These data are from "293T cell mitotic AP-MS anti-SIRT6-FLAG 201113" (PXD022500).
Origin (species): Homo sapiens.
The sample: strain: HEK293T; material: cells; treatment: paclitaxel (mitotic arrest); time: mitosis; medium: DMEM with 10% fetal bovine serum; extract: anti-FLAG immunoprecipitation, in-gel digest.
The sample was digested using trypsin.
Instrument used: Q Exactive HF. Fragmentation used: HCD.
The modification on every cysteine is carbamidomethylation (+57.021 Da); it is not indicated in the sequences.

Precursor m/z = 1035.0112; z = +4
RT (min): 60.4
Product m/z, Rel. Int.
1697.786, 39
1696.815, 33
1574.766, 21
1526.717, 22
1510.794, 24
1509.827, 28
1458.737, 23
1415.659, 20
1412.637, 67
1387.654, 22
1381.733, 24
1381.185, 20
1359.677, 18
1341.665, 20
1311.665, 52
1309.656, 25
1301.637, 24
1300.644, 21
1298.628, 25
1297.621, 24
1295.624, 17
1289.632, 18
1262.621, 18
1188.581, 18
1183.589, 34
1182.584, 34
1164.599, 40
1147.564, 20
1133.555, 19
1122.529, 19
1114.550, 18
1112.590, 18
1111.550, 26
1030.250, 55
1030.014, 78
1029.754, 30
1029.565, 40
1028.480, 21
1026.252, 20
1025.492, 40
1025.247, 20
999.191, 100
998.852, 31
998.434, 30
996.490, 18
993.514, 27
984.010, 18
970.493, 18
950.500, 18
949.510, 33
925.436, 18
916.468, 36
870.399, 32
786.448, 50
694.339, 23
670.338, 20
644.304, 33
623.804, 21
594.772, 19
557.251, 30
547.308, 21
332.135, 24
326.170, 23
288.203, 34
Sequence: HPDSHQLFIGNLPHEVDKSELK(ac)DFFQSYGNVVELR
Estimated probability: 25%
Competing matches: HPDSHQLFIGNLPHEVDK(ac)SELKDFFQSYGNVVELR (10%)
Matched peaks (best match): {"y2": 288.20, "b3-H2O": 332.14, "b11++": 623.80, "y7": 786.45, "y8": 949.51, "y16++": 993.51, "b10-H2O": 1114.55, "y10-NH3": 1147.56, "y10": 1164.60, "b21-H2O++": 1188.58, "y33+++": 1301.64, "y11": 1311.67, "b12-H2O": 1341.67, "b12": 1359.68, "y23-NH3++": 1381.19, "y12": 1458.74}